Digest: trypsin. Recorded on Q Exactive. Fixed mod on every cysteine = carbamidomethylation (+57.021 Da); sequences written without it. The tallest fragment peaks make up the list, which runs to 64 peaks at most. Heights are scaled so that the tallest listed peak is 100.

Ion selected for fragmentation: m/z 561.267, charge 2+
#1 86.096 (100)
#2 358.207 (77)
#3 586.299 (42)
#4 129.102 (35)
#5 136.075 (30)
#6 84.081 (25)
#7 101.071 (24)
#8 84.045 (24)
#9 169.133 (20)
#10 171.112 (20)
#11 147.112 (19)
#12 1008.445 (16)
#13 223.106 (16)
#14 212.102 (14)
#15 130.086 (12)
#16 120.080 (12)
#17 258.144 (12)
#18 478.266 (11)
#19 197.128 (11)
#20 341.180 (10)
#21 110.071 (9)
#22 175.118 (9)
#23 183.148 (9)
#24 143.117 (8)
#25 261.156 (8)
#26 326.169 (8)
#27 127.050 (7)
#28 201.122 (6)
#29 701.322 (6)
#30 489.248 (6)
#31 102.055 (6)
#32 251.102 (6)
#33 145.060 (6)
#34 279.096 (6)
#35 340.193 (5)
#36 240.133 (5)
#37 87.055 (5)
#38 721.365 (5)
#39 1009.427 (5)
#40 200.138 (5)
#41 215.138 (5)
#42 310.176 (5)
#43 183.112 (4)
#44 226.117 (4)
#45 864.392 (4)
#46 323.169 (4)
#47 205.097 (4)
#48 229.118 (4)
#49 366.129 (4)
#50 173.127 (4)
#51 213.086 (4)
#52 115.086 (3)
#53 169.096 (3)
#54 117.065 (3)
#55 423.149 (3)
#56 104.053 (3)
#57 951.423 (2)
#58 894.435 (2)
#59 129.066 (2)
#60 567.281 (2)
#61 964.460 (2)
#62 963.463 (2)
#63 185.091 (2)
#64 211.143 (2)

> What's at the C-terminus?
Lysine, symbol K.

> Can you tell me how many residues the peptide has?
10 residues.

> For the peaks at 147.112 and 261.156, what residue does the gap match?
A difference of 114.044 is observed; it matches asparagine (N), residue mass 114.043.

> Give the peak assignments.
147.112 y1 | 261.156 y2 | 358.207 y3 | 489.248 y4 | 586.299 y5 | 701.322 y6 | 864.392 y7 | 951.423 y8 | 1008.445 y9 | 171.112 b2 | 258.144 b3 | 129.102 y1-H2O | 130.086 y1-NH3 | 341.180 y3-NH3 | 240.133 b3-H2O | 143.117 a2 | 117.065 int(GS-CO) | 127.050 int(GS-H2O) | 145.060 int(GS) | 185.091 int(DP-CO) | 212.102 int(PN) | 213.086 int(DP) | 223.106 int(SY-CO) | 251.102 int(SY) | 279.096 int(YD) | 366.129 int(SYD) | 423.149 int(GSYD) | 84.081 immonium K-NH3 | 86.096 immonium L/I | 87.055 immonium N | 104.053 immonium M | 136.075 immonium Y

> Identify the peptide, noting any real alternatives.
LGSYDPMPNK [99%]

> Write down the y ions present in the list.
y1, y2, y3, y4, y5, y6, y7, y8 and y9.

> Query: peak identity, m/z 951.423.
The peak at m/z 951.423 comes from y8, that is, the last 8 residues (SYDPMPNK), charge 1+.